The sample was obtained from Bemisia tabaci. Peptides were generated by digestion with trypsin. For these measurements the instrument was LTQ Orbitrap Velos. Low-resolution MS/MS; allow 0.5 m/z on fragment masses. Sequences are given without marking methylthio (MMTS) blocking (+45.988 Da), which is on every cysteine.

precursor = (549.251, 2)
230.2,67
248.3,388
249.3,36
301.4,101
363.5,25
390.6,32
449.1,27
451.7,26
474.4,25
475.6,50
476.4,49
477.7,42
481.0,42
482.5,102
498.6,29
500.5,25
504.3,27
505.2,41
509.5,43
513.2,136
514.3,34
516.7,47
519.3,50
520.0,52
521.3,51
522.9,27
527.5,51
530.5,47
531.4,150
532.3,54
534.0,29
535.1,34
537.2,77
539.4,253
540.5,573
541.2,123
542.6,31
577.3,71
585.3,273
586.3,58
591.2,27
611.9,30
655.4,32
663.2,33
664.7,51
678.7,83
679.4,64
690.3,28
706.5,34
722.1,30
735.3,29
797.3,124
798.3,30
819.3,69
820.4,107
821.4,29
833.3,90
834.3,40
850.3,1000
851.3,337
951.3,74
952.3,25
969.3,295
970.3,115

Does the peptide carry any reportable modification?
The answer is no.

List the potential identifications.
1. KCNETLDTK, 99%

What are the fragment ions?
y2 (248.3), b4 (521.3), prec-H2O^2 (540.5), prec-NH3^2 (541.2), y5 (577.3), y6 (706.5), b6 (735.3), y7 (820.4), y7 isotope (821.4), b7-NH3 (833.3), b7-NH3 isotope (834.3), b7 (850.3), b7 isotope (851.3), y8 (969.3), y8 isotope (970.3)

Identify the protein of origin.
Myosin heavy chain, muscle (BEMITA_LOCUS1370, A0A9P0A0Z4), residues 443 to 451.

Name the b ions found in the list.
b4, b6 and b7.

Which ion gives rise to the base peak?
The ion at m/z 850.3 is b7, corresponding to the first 7 residues (KCNETLD), charge 1+.